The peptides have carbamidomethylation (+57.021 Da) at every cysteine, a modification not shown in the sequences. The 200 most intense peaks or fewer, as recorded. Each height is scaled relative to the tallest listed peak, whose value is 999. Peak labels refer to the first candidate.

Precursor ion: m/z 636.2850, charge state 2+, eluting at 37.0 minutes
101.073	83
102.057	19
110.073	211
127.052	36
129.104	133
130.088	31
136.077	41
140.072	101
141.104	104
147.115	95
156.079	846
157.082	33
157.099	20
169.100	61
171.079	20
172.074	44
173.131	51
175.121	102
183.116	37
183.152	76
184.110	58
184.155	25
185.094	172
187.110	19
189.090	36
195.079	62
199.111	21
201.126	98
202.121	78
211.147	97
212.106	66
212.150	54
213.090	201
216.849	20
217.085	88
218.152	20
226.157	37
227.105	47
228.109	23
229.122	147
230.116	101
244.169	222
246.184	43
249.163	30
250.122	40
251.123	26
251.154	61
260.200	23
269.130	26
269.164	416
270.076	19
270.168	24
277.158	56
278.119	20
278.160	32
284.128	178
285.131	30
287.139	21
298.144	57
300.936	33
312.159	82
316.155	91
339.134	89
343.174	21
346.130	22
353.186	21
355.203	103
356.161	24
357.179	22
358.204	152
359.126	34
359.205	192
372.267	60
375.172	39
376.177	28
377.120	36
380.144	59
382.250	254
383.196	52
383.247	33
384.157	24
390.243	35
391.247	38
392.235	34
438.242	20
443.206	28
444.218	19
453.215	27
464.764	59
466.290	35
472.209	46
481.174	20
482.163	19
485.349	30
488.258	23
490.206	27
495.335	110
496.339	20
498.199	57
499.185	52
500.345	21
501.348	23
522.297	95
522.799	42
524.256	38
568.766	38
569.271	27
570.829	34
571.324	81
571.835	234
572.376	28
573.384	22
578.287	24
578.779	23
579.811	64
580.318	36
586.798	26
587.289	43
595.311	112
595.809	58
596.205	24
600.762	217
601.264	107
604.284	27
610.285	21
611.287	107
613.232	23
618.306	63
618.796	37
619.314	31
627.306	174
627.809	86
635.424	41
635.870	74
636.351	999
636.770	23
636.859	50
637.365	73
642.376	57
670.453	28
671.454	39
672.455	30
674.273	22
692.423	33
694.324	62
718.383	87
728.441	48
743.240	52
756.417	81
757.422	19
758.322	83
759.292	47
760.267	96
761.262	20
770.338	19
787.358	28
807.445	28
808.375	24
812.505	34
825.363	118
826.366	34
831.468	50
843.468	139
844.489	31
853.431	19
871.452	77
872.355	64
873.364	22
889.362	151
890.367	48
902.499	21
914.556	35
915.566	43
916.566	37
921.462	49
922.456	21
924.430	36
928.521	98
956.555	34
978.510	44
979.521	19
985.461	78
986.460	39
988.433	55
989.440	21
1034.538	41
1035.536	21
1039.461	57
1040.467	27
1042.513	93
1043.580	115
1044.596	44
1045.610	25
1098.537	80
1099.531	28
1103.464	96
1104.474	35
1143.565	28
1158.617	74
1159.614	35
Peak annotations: 175.121 = y1 +R | 453.215 = y3 +YD | 524.256 = y4 +A | 611.287 = y5 +S | 758.322 = y6 +M[Oxidation] | 889.362 = y7 +M | 988.433 = y8 +V | 1103.464 = y9 +D | 600.762 = y10(2+) +P | 169.100 = b2 +AP | 284.128 = b3 +D | 383.196 = b4 +V | 694.324 = y6-64 | 825.363 = y7-64 | 924.430 = y8-64 | 1039.461 = y9-64 | 568.766 = y10-64(2+) | 141.104 = a2 | 355.203 = a4 | 604.284 = parent-64(2+) | 136.077 = immonium Y | 285.131 = b3 13C | 569.271 = y10-64(2+) 13C | 601.264 = y10(2+) 13C | 826.366 = y7-64 13C | 890.367 = y7 13C | 989.440 = y8 13C | 1040.467 = y9-64 13C | 1104.474 = y9 13C
Peptide candidates: {"APDVMM[Oxidation]SAYDR": 0.85}
Mods: oxidation on M6
Formula: C52H82N14O19S2
Monoisotopic mass: 1270.5322 Da
Explained intensity: 15%
Bond coverage: 9 of 10
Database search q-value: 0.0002
Precursor neutral mass: 1270.555 Da
Residues the ladder does not order: Y9-D10

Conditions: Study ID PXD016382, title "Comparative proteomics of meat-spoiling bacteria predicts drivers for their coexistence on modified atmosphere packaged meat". Conditions of this sample: material: bacterial cells; medium: meat simulation medium; time: exponential growth phase. The digesting enzyme was trypsin. Peptides were fragmented with HCD and the spectra were recorded on Q Exactive HF-X.